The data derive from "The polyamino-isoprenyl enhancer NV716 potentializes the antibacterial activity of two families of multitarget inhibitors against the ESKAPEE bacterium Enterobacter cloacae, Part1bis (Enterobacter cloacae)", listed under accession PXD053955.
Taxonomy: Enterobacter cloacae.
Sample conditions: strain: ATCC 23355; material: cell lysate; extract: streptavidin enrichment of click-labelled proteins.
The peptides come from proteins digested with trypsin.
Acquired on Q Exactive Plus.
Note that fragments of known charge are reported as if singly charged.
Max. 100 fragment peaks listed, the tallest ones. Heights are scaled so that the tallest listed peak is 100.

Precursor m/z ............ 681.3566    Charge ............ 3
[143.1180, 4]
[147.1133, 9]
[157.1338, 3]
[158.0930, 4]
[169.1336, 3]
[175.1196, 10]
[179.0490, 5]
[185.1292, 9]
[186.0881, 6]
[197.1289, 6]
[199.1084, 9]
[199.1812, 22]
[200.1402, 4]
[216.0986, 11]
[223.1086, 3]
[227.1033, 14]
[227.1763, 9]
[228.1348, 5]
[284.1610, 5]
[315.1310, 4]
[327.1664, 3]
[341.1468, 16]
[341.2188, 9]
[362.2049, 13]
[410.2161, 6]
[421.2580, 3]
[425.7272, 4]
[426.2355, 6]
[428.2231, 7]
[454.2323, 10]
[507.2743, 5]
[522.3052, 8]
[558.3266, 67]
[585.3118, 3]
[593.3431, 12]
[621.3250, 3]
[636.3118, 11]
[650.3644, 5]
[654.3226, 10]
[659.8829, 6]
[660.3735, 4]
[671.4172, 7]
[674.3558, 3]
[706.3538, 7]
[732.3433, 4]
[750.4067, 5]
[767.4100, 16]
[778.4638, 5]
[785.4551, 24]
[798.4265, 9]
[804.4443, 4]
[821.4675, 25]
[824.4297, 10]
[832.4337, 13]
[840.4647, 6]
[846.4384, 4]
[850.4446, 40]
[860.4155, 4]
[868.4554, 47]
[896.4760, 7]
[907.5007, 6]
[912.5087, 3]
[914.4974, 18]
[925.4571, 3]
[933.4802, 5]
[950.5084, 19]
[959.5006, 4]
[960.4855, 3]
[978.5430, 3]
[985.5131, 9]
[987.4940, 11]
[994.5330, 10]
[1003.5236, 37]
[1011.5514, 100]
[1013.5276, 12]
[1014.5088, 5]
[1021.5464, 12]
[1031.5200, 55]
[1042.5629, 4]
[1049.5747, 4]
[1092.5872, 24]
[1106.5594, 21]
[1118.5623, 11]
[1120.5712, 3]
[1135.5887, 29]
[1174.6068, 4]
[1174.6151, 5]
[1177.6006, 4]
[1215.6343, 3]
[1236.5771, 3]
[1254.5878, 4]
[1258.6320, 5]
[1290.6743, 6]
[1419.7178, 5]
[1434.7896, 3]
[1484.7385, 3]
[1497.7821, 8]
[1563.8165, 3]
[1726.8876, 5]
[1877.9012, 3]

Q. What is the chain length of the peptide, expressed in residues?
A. The peptide is 18 residues long.

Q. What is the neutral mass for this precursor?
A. Subtract 1.00728 from the m/z and multiply the result by 3: 2041.048 Da.

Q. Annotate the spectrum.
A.
m/z 147.11: y1
m/z 362.20: y3
m/z 558.33: y5
m/z 671.42: y6
m/z 785.46: y7
m/z 914.50: y8
m/z 1011.55: y9
m/z 1174.61: y10
m/z 428.22: b4
m/z 654.32: b6
m/z 767.41: b7
m/z 868.46: b8
m/z 1031.52: b9
m/z 1484.74: b13
m/z 994.53: y9-NH3
m/z 1258.63: y11-NH3
m/z 410.22: b4-H2O
m/z 507.27: b5-H2O
m/z 636.31: b6-H2O
m/z 850.44: b8-H2O
m/z 425.73: b8-H2O^2+
m/z 840.46: a8
m/z 1003.52: a9
m/z 169.13: int PV-CO
m/z 197.13: int PV
m/z 199.11: int PE-CO
m/z 200.14: int NL-CO
m/z 216.10: int SQ
m/z 227.10: int PE
m/z 228.13: int NL
m/z 284.16: int PVS
m/z 341.15: int PEN
m/z 454.23: int PENL

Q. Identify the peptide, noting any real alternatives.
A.
  EAARPEITYPENLPVSQK | secure

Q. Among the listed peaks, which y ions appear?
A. y1, y3, y5, y6, y7, y8, y9 and y10.

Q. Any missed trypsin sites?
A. It has none.

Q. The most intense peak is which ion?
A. The peak at m/z 1011.5514 is y9: the last 9 residues (PENLPVSQK), charge 1+.